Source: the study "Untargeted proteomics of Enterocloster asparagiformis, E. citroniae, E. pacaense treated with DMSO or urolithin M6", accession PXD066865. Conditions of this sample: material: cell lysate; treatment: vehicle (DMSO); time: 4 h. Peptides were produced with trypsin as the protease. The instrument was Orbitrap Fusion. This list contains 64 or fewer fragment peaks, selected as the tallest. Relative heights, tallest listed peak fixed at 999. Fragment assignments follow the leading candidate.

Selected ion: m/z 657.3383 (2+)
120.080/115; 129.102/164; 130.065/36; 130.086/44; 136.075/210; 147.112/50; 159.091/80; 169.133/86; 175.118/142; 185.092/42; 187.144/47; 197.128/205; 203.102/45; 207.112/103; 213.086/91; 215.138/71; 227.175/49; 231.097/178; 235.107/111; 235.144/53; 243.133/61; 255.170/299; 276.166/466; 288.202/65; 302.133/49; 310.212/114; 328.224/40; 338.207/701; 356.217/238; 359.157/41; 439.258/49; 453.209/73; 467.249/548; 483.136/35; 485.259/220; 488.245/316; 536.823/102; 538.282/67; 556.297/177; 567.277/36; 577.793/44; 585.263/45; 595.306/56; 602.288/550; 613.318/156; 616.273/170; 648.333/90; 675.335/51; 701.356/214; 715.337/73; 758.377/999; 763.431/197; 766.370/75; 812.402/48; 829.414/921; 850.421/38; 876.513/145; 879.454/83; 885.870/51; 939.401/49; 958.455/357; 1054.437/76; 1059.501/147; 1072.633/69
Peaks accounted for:
ion	m/z
y1	175.118
y2	276.166
y4	488.245
y5	602.288
y6	701.356
y7	758.377
y8	829.414
y9	958.455
y10	1059.501
b2	255.170
b3	356.217
b4	485.259
b5	556.297
b6	613.318
y5-NH3	585.263
y11-H2O(2+)	577.793
b3-H2O	338.207
b4-H2O	467.249
b5-H2O	538.282
b6-H2O	595.306
a2	227.175
a3	328.224
p-H2O(2+)	648.333
internal PD-CO	185.092
internal LT-CO	187.144
internal LT-H2O	197.128
internal TE-CO	203.102
internal PD	213.086
internal LT	215.138
internal TE	231.097
internal TEA	302.133
internal TEAG	359.157
Best hit: [Formyl]-ILTEAGVNPDTR
Confidence: highly likely
Also possible: none found
Monoisotopic mass: 1312.6623 Da
Precursor error: -0.2 ppm
Explained intensity: 74%
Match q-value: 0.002